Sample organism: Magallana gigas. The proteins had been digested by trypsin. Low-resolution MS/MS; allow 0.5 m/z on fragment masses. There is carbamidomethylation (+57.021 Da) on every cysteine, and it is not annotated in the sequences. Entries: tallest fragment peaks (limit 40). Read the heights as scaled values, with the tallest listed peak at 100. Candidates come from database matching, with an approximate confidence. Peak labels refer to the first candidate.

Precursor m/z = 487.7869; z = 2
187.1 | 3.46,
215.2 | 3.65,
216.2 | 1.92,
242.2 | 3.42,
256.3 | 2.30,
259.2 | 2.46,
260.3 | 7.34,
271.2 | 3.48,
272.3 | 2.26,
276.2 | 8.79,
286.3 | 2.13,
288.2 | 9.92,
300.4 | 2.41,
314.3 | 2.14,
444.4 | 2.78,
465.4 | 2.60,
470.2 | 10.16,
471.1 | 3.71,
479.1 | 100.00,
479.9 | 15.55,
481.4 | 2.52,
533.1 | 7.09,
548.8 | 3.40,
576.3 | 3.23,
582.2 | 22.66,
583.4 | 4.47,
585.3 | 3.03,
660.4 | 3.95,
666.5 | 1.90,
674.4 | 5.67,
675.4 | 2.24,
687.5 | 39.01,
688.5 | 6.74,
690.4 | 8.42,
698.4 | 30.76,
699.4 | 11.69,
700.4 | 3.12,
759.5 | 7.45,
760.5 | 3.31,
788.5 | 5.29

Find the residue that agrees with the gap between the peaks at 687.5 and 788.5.
Observed difference: 101.0. Matching residue: threonine (T). Residue mass: 101.0.

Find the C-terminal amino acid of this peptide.
K = lysine.

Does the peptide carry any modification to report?
Nope.

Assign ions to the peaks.
ion	m/z
y4	444.4
y7 +GSV	687.5
y8 +T	788.5
b2 +WT	288.2
y2-H2O	242.2
precursor-H2O^2+	479.1
y7 M+1	688.5

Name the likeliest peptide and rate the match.
WTGSVAIIK (secure)

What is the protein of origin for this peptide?
Protein-glutamine gamma-glutamyltransferase K (CGI_10001021, K1QEF9), residues 109 to 117.

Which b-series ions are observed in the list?
b2.

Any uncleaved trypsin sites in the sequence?
No site was missed.

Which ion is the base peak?
Peak m/z 479.1 -> precursor-H2O^2+: the whole peptide after loss of water.